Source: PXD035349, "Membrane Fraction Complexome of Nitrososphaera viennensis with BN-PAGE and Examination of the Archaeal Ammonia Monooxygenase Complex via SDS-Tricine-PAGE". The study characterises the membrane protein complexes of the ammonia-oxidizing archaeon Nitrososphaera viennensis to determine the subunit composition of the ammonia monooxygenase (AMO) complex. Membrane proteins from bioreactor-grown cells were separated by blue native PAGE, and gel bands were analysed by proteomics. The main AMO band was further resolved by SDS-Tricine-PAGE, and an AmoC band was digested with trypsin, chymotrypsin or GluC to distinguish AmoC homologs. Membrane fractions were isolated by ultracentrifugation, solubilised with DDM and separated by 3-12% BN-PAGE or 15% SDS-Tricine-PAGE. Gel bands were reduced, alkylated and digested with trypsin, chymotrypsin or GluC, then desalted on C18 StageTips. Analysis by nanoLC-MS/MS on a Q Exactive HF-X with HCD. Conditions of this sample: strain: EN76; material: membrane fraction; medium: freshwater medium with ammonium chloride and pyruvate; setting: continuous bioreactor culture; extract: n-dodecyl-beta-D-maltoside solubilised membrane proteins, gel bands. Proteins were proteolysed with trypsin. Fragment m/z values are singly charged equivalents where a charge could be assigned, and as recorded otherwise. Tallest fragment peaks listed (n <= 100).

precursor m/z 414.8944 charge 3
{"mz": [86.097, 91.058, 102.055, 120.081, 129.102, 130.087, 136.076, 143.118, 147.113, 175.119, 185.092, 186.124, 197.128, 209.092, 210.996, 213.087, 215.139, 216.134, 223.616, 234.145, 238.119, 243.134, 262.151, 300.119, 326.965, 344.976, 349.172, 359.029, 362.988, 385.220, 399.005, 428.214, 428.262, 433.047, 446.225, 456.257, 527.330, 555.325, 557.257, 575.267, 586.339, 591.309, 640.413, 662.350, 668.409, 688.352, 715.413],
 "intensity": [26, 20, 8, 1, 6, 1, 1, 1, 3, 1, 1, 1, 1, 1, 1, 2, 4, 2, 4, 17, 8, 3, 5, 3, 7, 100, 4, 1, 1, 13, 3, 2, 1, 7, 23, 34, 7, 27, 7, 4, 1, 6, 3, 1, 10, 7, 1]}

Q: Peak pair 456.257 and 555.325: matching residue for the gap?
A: The spacing comes out at 99.068. That corresponds to valine (V), residue mass 99.068.

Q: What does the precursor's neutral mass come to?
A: By the relation M = (m/z − 1.00728) × 3, M is 1241.661 Da.

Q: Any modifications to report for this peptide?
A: Modifications to report: none.

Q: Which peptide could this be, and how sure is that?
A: RIDAVLEPDSK
Confidence: high

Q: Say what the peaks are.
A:
86.10 Imm-L/I
102.06 Imm-E
129.10 y1-H2O
130.09 y1-NH3
147.11 y1
185.09 int(PD-CO)
213.09 int(PD)
215.14 int(LE-CO)
216.13 y2-H2O
223.62 y4^2+
234.15 y2
243.13 int(LE)
300.12 int(PDS)
349.17 y3
385.22 b3
428.21 y4-H2O
428.26 a4
446.23 y4
456.26 b4
527.33 a5
555.33 b5
557.26 y5-H2O
575.27 y5
640.41 a6
668.41 b6
688.35 y6